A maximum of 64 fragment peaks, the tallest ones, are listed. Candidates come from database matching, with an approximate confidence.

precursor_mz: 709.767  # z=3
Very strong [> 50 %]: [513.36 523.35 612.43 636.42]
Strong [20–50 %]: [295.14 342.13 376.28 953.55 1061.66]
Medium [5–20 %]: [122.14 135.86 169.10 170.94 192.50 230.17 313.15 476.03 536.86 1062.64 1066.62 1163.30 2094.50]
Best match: (+229.16)-VALVPEDIPAGSIIFK(+229.16)
Reliability: probable
Modified residues: a TMT 6/10/11-plex tag on the N-terminus and a TMT 6/10/11-plex tag on K16; Share of listed intensity explained: 76%; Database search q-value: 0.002; Measured neutral mass: 2126.279 Da; Specificity: one end was not made by the enzyme; Stretches of unproven order: V1-L3, P5-D7, P9-I13
Peak identities:
169.10  int(PA)
230.17  cleaved tag
313.15  int(PAGS)
342.13  int(PED)
376.28  y1
513.36  b3
523.35  y2
612.43  b4
636.42  y3
953.55  b7
1061.66  y8
1066.62  b8

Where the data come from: The sample analysed here came from Homo sapiens. The enzyme used for digestion was trypsin. Fragmentation: HCD; instrument: Orbitrap Exploris 480.